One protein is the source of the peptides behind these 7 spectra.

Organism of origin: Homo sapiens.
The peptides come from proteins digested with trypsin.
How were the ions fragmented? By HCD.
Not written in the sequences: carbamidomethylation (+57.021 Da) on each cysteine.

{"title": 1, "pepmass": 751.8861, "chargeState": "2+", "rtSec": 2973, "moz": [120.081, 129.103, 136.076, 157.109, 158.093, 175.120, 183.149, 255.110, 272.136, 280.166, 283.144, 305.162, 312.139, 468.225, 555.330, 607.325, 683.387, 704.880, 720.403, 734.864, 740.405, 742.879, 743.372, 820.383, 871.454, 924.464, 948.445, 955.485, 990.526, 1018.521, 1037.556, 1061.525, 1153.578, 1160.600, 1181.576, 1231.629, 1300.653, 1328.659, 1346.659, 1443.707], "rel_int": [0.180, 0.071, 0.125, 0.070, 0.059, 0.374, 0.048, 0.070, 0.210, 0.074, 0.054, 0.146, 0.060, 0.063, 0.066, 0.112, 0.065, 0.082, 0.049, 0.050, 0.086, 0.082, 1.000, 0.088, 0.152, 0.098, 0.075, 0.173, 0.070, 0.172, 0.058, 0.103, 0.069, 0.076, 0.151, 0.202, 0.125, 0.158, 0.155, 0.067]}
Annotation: 120.081: Imm-F, 136.076: Imm-Y, 157.109: y1-H2O, 158.093: y1-NH3, 175.120: y1, 255.110: b2-NH3, 272.136: b2, 305.162: y2-NH3, 468.225: y3-NH3, 555.330: b5, 683.387: b6, 740.405: b7, 742.879: precursor-H2O^2, 743.372: precursor-NH3^2, 820.383: y6, 871.454: b8, 948.445: y7, 990.526: a9, 1018.521: b9, 1061.525: y8, 1160.600: y9, 1181.576: b10, 1231.629: y10, 1300.653: a11, 1328.659: b11, 1346.659: y11
Top hit: RDAVLQGMFYFR
Match confidence: confident

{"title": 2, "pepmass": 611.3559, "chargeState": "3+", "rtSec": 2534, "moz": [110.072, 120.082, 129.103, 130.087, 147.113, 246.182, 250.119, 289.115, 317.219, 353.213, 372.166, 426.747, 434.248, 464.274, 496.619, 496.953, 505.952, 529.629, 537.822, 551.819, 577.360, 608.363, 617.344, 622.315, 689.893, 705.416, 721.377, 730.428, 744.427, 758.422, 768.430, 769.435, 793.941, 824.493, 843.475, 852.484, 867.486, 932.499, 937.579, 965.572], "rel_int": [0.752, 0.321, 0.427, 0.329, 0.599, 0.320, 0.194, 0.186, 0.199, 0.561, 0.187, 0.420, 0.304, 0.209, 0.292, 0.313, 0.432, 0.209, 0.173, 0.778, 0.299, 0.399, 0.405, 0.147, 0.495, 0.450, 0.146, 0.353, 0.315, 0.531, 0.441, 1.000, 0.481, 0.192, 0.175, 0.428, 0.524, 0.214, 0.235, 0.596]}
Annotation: 110.072: Imm-H, 120.082: Imm-F, 129.103: y1-H2O, 130.087: y1-NH3, 147.113: y1, 246.182: y2, 317.219: y3, 353.213: b6^2, 372.166: int(YHA), 426.747: b7^2, 434.248: y7^2, 464.274: b4, 551.819: b9^2, 577.360: b5, 608.363: b10^2, 617.344: y5, 689.893: b11^2, 705.416: b6, 730.428: y6, 758.422: b12^2, 793.941: b13^2, 824.493: a7, 843.475: b14^2, 852.484: b7, 867.486: y7, 937.579: a8, 965.572: b8
Top hit: RHGILQFLHIYHAVK
Match confidence: confident

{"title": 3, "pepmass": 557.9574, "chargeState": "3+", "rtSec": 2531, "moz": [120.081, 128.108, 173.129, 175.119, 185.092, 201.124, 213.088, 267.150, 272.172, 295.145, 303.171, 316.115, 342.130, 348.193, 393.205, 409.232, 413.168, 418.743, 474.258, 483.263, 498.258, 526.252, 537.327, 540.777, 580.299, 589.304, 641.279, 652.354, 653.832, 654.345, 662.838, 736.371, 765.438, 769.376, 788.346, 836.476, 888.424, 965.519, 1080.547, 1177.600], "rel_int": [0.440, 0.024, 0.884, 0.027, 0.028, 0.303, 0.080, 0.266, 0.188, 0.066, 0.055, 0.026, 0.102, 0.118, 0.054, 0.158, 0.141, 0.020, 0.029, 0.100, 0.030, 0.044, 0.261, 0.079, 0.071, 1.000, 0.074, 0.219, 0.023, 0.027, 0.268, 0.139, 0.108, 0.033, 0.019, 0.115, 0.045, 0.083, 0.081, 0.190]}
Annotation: 120.081: Imm-F, 173.129: a2, 175.119: y1, 185.092: int(PD-CO), 201.124: b2, 213.088: int(PD), 267.150: int(FF-CO), 272.172: y2, 295.145: int(FF), 316.115: int(DEA), 342.130: int(PDE), 348.193: b3, 409.232: y3, 413.168: int(PDEA), 418.743: y7^2, 474.258: y8-H2O^2, 483.263: y8^2, 526.252: int(PDEAI), 537.327: y4, 540.777: y9^2, 580.299: y10-H2O^2, 589.304: y10^2, 641.279: int(PDEAIN(deam)), 652.354: y5, 653.832: y11-H2O^2, 662.838: y11^2, 736.371: y12^2, 765.438: y6, 836.476: y7, 965.519: y8, 1080.547: y9, 1177.600: y10
Top hit: SLFFPDEAIN(deam)KHPR
Match confidence: confident

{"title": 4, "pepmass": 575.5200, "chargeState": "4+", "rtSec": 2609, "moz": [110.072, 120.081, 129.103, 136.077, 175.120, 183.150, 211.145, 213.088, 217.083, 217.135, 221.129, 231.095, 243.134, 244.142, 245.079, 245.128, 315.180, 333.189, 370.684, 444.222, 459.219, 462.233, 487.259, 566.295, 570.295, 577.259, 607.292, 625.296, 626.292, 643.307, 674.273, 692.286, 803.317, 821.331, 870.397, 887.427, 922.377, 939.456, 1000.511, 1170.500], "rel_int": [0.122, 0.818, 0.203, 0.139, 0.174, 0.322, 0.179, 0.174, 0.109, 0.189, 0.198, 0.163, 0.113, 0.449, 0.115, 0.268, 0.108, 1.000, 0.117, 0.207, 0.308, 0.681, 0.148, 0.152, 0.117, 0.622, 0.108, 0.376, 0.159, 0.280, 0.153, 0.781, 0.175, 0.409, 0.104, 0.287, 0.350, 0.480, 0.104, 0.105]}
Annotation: 120.081: Imm-F, 175.120: y1, 217.083: int(ED-CO), 243.134: int(IE), 244.142: y2-H2O, 245.079: int(ED), 245.128: y2-NH3, 315.180: y3-H2O, 333.189: y3, 370.684: b7^2, 444.222: b8^2, 459.219: b4, 462.233: y4, 487.259: int(PFIE), 577.259: y5, 607.292: b11-NH3^2, 625.296: b6-H2O, 643.307: b6, 674.273: y6-H2O, 692.286: y6, 803.317: y7-H2O, 821.331: y7, 870.397: b8-NH3, 887.427: b8, 922.377: y8, 1000.511: b9, 1170.500: y10
Top hit: DKNTPSPFIETFTEDDEASR
Match confidence: fairly confident

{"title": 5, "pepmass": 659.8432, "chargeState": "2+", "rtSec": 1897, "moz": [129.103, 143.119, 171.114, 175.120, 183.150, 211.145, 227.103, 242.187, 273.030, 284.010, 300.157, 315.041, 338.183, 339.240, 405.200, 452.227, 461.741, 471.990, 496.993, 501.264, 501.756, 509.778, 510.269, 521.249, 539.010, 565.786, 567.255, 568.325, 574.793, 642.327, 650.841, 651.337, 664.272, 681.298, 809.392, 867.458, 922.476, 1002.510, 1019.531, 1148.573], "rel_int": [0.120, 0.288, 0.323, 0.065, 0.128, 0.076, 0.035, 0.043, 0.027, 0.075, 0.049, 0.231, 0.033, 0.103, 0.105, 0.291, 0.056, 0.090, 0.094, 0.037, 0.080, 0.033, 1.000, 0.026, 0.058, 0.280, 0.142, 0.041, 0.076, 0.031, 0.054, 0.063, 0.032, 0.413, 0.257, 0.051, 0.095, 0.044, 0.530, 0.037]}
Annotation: 143.119: a2, 171.114: b2, 175.120: y1, 183.150: int(PL-CO), 211.145: int(PL), 227.103: int(EP), 242.187: int(LK), 300.157: b3, 338.183: y2, 339.240: int(PLK), 405.200: y6^2, 452.227: y3, 461.741: y7^2, 501.756: y8-NH3^2, 510.269: y8^2, 565.786: y9-H2O^2, 567.255: y4, 574.793: y9^2, 650.841: precursor-H2O^2, 651.337: precursor-H2O^2 M+1, 664.272: y5-NH3, 681.298: y5, 809.392: y6, 867.458: b8, 922.476: y7, 1002.510: y8-NH3, 1019.531: y8, 1148.573: y9
Top hit: GLEPLKNN(deam)NYR
Match confidence: confident

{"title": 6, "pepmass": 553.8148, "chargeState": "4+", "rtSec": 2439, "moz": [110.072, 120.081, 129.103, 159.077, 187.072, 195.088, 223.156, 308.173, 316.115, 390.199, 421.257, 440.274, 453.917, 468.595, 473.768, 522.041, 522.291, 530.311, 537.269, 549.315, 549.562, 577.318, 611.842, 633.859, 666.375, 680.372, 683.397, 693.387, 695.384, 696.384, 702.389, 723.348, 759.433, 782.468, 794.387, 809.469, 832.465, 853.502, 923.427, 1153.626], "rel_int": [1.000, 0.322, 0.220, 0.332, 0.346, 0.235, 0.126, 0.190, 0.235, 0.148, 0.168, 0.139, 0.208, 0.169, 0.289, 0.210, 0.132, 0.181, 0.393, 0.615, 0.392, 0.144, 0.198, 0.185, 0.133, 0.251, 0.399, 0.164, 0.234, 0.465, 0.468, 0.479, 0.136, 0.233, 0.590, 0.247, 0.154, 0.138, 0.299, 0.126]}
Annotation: 110.072: Imm-H, 120.081: Imm-F, 129.103: y1-H2O, 195.088: b2, 308.173: b3, 421.257: b4, 440.274: y3, 453.917: b11^3, 468.595: y11^3, 473.768: b8^2, 530.311: b9^2, 549.315: b5, 549.562: precursor-NH3^4, 577.318: y9^2, 611.842: b10^2, 633.859: y10^2, 666.375: y5-NH3, 680.372: b11^2, 683.397: y5, 693.387: y11-H2O^2, 696.384: b6, 702.389: y11^2, 782.468: y6, 809.469: b7, 832.465: y13^2, 853.502: y7, 1153.626: y9
Top hit: HGILQFLHIYHAVKDRHK
Match confidence: confident

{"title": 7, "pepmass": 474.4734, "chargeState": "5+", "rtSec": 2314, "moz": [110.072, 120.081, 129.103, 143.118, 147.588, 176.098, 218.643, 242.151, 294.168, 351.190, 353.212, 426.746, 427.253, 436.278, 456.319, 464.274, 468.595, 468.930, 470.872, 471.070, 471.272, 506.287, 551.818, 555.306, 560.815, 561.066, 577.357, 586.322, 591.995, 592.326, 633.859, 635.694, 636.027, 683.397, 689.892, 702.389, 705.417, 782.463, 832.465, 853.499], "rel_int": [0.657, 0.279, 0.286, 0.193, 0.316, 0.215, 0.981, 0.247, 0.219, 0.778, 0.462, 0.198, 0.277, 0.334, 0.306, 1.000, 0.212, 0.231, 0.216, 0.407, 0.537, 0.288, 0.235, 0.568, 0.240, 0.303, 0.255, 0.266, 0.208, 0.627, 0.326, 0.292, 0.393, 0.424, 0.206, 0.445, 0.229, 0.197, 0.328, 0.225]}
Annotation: 110.072: Imm-H, 120.081: Imm-F, 129.103: y1-H2O, 147.588: b2^2, 176.098: b3^2, 242.151: int(LQ), 294.168: b2, 351.190: b3, 353.212: b6^2, 426.746: b7^2, 427.253: y7^2, 436.278: a4, 464.274: b4, 468.595: y11^3, 468.930: y11^3 M+1, 470.872: precursor-H2O^5, 471.070: precursor-NH3^5, 471.272: precursor-NH3^5 M+1, 506.287: y12^3, 551.818: b9^2, 555.306: y4, 577.357: b5, 633.859: y10^2, 635.694: y15^3, 636.027: y15^3 M+1, 683.397: y5, 689.892: b11^2, 702.389: y11^2, 705.417: b6, 782.463: y6, 832.465: y13^2, 853.499: y7
Top hit: RHGILQFLHIYHAVKDRHK
Match confidence: confident

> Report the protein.
Glutamate--cysteine ligase catalytic subunit (GCLC, P48506).

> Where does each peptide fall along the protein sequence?
RHGILQFLHIYHAVK (24-38), RHGILQFLHIYHAVKDRHK (24-42), HGILQFLHIYHAVKDRHK (25-42), SLFFPDEAINKHPR (172-185), DKNTPSPFIETFTEDDEASR (210-229), GLEPLKNNNYR (313-323), RDAVLQGMFYFR (476-487).

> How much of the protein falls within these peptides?
76 of 637 residues (12%).